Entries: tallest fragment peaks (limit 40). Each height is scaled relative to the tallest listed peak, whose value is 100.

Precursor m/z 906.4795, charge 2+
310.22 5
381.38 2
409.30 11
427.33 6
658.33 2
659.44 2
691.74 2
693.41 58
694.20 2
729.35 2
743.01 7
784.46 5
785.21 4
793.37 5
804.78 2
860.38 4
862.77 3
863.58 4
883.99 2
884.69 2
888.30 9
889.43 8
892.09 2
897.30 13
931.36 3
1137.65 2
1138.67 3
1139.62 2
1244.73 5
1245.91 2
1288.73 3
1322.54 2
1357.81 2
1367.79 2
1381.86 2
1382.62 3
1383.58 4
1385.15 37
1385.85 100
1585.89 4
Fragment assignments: 1385.85 is y13, 693.41 is y13(2+), 897.30 is prec-H2O(2+), 409.30 is b4-H2O, 743.01 is y14(2+), 427.33 is b4, 784.46 is y15-H2O(2+), 793.37 is y15(2+), 310.22 is b3-H2O, 863.58 is b8-H2O, 860.38 is y8, 1585.89 is y15, 1288.73 is y12, 931.36 is y9, 1367.79 is y13-H2O
Leading candidate: IITVPPFLAYGEEGDGK[Label:13C(6)] (90%)
Calculated monoisotopic mass: 1810.9448 Da | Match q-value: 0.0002 | From protein: Peptidyl-prolyl cis-trans isomerase FKBP9 (Fkbp9, Q9Z247) | Residues: 220-236 | Protein's organism: Mus musculus | Observed mass: 1810.944 Da

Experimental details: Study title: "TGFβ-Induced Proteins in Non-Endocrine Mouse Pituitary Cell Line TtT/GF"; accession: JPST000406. The sample material stems from Mus musculus. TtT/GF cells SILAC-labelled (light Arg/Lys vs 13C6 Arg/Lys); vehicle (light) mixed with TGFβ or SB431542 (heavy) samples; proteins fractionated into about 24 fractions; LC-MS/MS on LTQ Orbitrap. The sample: strain: TtT/GF; material: cultured cells; silac mix: vehicle (light) and SB431542 TGFβ receptor I inhibitor (heavy); fraction: fraction 3. The peptides come from proteins digested with trypsin. MS used: LTQ Orbitrap. Fragment m/z values are accurate only to about 0.5.